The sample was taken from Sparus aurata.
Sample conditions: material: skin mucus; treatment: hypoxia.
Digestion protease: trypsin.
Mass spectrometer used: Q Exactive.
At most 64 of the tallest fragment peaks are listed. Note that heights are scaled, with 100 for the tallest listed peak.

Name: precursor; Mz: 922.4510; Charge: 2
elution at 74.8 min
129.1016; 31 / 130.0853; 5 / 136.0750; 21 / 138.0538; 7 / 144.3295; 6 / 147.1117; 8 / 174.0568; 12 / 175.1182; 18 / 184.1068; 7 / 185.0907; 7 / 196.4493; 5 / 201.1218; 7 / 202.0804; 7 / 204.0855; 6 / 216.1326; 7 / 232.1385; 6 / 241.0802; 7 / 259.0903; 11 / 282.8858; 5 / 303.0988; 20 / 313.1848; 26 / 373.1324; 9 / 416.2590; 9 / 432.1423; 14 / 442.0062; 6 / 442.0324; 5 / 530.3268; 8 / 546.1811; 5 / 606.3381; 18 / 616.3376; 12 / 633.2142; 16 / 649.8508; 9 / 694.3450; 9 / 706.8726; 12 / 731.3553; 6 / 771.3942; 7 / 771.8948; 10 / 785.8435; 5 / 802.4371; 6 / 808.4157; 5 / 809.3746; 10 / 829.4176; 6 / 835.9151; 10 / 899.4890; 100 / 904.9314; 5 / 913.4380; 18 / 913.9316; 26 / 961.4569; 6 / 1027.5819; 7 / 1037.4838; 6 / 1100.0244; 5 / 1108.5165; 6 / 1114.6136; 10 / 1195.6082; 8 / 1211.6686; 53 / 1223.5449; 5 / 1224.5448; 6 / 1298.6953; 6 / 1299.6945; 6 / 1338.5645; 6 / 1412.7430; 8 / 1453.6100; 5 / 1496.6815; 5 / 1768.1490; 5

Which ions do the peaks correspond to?
175.1182 y1; 232.1385 y2; 416.2590 y4; 616.3376 y6; 802.4371 y8; 899.4890 y9; 1027.5819 y10; 1114.6136 y11; 1211.6686 y12; 606.3381 y12^2; 1298.6953 y13; 649.8508 y13^2; 1412.7430 y14; 706.8726 y14^2; 771.3942 y15^2; 835.9151 y16^2; 174.0568 b1; 303.0988 b2; 432.1423 b3; 546.1811 b4; 633.2142 b5; 913.4380 p-18^2; 913.9316 p-17^2; 185.0907 internal-SP; 202.0804 internal-NS; 216.1326 internal-SK; 241.0802 internal-EE-18; 259.0903 internal-EE; 313.1848 internal-PSK; 373.1324 internal-EEN; 771.8948 y15^2 isotope; 1299.6945 y13 isotope

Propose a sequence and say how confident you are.
[+42.0106]-MEENSPSKPSVAELAGR
ID confidence: confident, 99%
Lower-ranked matches: none in contention

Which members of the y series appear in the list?
y1, y2, y4, y6, y8, y9, y10, y11, y12, y13, y14, y15 and y16.

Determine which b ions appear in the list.
b1, b2, b3, b4 and b5.

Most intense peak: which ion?
Ion y9 is the peak at m/z 899.4890: the last 9 residues (PSVAELAGR), charge 1+.

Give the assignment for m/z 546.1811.
That's b4 at m/z 546.1811, in other words the first 4 residues (MEEN), charge 1+.